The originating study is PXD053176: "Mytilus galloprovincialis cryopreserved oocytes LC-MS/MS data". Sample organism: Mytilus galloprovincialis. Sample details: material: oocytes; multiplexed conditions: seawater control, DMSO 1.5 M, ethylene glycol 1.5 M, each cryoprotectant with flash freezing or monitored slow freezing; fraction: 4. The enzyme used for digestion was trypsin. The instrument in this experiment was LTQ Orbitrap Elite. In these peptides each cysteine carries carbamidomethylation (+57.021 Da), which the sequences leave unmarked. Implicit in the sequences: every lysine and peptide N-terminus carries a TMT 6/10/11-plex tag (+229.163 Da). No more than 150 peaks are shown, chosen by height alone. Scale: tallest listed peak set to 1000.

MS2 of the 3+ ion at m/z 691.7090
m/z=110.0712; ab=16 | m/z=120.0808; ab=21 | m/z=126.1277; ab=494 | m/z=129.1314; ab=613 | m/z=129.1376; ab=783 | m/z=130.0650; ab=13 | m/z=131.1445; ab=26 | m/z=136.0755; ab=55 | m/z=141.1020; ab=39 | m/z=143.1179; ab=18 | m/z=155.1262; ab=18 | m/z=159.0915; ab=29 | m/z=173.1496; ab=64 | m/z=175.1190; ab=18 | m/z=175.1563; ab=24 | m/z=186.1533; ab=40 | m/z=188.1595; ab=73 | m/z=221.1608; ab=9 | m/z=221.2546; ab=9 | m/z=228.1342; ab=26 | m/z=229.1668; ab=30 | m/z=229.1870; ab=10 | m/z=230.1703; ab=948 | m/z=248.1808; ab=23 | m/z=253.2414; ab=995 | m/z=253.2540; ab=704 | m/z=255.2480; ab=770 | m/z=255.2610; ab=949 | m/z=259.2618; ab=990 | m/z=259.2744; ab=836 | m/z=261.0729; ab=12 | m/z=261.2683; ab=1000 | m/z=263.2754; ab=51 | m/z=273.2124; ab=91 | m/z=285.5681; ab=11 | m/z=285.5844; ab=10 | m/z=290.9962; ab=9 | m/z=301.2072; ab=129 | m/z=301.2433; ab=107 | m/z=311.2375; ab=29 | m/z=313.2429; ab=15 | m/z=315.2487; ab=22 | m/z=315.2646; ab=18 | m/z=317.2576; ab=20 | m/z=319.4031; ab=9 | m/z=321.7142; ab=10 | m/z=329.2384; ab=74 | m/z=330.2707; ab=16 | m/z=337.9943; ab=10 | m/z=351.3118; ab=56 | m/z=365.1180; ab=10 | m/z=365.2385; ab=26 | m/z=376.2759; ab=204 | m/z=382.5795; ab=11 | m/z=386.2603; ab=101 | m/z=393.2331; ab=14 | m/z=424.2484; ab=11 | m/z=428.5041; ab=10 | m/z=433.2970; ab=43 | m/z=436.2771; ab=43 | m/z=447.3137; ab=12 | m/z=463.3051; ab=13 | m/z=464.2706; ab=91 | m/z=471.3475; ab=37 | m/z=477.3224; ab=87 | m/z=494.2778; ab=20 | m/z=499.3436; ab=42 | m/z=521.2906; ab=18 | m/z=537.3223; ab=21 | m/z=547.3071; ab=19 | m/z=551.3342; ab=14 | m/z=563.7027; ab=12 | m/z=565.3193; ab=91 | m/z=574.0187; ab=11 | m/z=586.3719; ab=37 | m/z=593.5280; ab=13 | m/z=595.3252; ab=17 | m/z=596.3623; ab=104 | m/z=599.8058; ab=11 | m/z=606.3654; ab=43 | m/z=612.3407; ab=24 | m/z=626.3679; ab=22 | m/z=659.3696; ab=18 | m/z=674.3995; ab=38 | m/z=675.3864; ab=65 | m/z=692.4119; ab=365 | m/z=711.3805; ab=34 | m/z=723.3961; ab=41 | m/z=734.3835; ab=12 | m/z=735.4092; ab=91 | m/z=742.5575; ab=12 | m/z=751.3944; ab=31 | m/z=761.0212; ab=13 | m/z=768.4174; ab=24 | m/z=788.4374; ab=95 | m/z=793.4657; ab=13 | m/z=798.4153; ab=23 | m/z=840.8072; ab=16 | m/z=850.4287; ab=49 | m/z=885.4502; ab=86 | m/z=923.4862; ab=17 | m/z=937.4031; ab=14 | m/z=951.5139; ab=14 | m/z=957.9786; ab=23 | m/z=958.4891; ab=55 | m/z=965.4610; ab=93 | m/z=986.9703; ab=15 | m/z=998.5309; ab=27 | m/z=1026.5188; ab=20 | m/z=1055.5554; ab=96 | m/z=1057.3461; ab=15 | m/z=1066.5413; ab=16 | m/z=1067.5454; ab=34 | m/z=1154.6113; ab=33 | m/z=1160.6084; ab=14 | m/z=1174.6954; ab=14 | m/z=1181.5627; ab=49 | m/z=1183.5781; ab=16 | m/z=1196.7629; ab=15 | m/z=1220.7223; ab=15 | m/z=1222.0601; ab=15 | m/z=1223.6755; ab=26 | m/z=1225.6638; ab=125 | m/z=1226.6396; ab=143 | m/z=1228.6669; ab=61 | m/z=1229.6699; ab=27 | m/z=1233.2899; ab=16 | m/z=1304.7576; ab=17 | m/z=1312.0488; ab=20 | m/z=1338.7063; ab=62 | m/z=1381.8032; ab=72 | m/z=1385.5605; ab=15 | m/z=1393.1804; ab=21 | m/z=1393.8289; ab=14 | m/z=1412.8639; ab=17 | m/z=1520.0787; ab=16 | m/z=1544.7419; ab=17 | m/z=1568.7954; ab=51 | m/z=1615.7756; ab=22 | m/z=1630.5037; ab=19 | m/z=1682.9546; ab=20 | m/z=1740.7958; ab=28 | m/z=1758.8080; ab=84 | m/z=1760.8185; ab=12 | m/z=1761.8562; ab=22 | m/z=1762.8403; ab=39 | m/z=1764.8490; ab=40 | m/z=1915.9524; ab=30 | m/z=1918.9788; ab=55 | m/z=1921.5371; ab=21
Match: AYTWKDDEETK - high
Modifications: only the fixed ones
Chemical formula: C85[13C]12H148N17[15N]3O29
Calculated monoisotopic mass: 2072.1035 Da
Species: Mytilus galloprovincialis
Precursor neutral mass: 2072.105 Da
Order taken from the database: none
Fragment matches:
126.1277 → reporter ion
129.1314 → reporter ion
129.1376 → reporter ion
131.1445 → reporter ion
136.0755 → imm. Y
159.0915 → imm. W
230.1703 → whole tag
273.2124 → a1
301.2072 → b1
376.2759 → y1
436.2771 → a2
464.2706 → b2
477.3224 → y2
537.3223 → a3
547.3071 → b3-H2O
565.3193 → b3
606.3654 → y3
612.3407 → b6++
734.3835 → b8++
735.4092 → y4
751.3944 → b4
850.4287 → y5
965.4610 → y6
1223.6755 → b6
1338.7063 → b7
Probable second peptide in the scan: VGISSDYGK, 2+, precursor 692.40. Ions: b2 386.2603, y2 433.2970, b3 499.3436, b4 586.3719, y3 596.3623, b6 788.4374, y5 798.4153, y6 885.4502, y7 998.5309, y8 1055.5554